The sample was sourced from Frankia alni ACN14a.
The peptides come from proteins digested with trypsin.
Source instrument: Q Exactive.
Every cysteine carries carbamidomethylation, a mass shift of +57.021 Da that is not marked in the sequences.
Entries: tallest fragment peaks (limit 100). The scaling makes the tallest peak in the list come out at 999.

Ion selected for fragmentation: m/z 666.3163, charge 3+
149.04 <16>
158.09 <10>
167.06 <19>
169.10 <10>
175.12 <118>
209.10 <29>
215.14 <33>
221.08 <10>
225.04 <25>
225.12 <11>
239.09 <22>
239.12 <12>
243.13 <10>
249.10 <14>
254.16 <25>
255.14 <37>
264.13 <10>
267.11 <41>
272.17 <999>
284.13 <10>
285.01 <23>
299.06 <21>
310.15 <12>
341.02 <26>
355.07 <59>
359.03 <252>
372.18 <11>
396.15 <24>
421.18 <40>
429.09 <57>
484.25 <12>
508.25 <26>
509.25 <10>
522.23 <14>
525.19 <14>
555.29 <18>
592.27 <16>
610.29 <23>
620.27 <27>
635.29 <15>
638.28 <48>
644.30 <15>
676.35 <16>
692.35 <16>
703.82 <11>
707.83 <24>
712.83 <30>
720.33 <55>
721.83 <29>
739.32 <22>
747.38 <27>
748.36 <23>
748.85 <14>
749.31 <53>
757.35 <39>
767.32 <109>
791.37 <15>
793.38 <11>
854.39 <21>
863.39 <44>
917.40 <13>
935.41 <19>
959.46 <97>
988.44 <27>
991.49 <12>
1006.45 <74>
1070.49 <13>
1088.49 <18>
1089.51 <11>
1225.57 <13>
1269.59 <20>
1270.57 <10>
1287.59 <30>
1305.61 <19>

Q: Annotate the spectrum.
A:
y1-NH3	158.09
int. PA	169.10
y1	175.12
int. HA	209.10
a2	215.14
b2-H2O	225.12
int. TH	239.12
b2	243.13
int. EH-H2O	249.10
y2-H2O	254.16
y2-NH3	255.14
int. EH	267.11
y2	272.17
int. APD	284.13
int. THA	310.15
b3	372.18
int. EEH	396.15
int. HAPD	421.18
y4	484.25
int. PTTHA	508.25
int. EEHE	525.19
y5	555.29
a5	610.29
b5-H2O	620.27
b5	638.28
b12-H2O²⁺	644.30
y6	692.35
b13-H2O²⁺	712.83
b13²⁺	721.83
a6	739.32
b6-H2O	749.31
b14²⁺	757.35
b6	767.32
b16-H2O²⁺	854.39
b16²⁺	863.39
b8-H2O	917.40
b8	935.41
b9-H2O	988.44
y9	991.49
b9	1006.45
b12-H2O	1287.59
b12	1305.61

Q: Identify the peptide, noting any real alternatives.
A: ELEEHEPAAPTTHAPDPR
Match confidence: 0.99

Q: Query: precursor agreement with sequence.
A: Taking 666.3168 as the calculated m/z, the error equals -0.8 ppm.

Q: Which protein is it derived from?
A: Cyclopropane-fatty-acyl-phospholipid synthase (cfa, Q0RHH6), residues 6 to 23.

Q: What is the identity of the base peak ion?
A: The peak at m/z 272.17 is y2: the last 2 residues (PR), charge 1+.

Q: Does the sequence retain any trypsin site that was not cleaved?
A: Count: 0.